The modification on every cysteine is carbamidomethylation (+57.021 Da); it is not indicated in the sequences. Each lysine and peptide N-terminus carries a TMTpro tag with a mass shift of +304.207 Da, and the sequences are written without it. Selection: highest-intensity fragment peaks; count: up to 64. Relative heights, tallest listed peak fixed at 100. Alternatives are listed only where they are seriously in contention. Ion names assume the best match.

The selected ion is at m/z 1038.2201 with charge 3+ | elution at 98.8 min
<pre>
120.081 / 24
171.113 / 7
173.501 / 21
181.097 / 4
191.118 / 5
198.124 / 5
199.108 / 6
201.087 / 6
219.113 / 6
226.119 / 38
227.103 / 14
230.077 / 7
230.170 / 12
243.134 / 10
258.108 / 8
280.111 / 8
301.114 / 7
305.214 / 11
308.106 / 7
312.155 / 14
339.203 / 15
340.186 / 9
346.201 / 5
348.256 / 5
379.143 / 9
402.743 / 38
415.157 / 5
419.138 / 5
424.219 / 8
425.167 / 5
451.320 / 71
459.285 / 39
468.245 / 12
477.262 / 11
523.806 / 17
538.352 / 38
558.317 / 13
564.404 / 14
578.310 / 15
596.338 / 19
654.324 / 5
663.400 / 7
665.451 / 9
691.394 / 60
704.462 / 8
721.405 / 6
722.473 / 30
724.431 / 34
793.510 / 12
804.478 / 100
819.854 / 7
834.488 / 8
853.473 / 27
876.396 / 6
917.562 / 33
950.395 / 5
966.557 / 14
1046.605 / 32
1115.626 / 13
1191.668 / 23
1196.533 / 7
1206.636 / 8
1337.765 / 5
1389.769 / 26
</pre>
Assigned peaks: 120.081 immonium F | 171.113 int(GL) | 181.097 int(PT-H2O) | 191.118 int(FA-CO) | 198.124 int(PQ-CO) | 199.108 int(PT) | 201.087 int(AE) | 219.113 int(FA) | 226.119 int(PQ) | 243.134 int(LE) | 258.108 int(AEG) | 280.111 int(CF-CO) | 305.214 tag ion | 308.106 int(CF) | 339.203 int(PQI) | 379.143 int(CFA) | 424.219 int(PTPQ) | 451.320 y1 | 468.245 int(PQIE) | 477.262 b2 | 538.352 y2 | 578.310 b3 | 596.338 y7++ | 654.324 int(PQIEW) | 663.400 a4 | 691.394 b4 | 724.431 y3 | 804.478 b5 | 853.473 y4 | 917.562 b6 | 966.557 y5 | 1046.605 b7 | 1191.668 y7 | 1206.636 b8 | 1389.769 y9
First choice: GDTLLLECFAEGLPTPQIEWSK (almost certain)
Molecular formula: C129[13C]14H224N28[15N]4O42S
Calculated monoisotopic mass: 3111.6448 Da
Precursor error: -2.0 ppm
Bond coverage: 14 of 21

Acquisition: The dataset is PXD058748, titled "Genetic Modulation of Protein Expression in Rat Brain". Sample organism: Rattus norvegicus. Sample conditions: material: whole brain. Enzyme: trypsin. Spectra were acquired by HCD fragmentation; the instrument was Orbitrap Fusion.